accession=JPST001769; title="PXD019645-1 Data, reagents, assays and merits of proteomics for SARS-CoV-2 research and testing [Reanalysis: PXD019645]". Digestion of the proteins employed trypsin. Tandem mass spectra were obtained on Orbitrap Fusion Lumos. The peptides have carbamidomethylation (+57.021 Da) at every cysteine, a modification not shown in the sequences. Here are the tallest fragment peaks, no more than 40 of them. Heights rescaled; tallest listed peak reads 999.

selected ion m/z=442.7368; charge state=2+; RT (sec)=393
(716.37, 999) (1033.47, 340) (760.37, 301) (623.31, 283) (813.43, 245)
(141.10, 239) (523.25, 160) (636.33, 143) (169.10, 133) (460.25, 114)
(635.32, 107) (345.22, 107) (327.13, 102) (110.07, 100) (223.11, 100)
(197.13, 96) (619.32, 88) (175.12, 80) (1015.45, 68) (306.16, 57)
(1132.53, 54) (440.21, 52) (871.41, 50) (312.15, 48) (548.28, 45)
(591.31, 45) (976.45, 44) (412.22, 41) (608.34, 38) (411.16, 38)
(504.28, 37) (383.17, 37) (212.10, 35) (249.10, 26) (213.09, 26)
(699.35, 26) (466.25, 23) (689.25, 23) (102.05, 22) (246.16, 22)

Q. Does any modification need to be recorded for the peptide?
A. No modification to report.

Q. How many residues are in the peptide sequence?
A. A total of 8 residues.

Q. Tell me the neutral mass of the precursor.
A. It comes to 883.459 Da, via (m/z − 1.00728) × 2.

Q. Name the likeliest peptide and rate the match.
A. APPAIEMR
Certainty: firm, 99%
Other contenders: none in contention

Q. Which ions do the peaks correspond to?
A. 716.37 y6 | 813.43 y7 | 141.10 a2 | 169.10 b2 | 619.32 y5 | 175.12 y1 | 306.16 y2 | 548.28 y4 | 699.35 y6-NH3 | 102.05 imm(E)

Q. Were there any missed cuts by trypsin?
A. No missed cleavages.

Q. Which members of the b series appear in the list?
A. b2.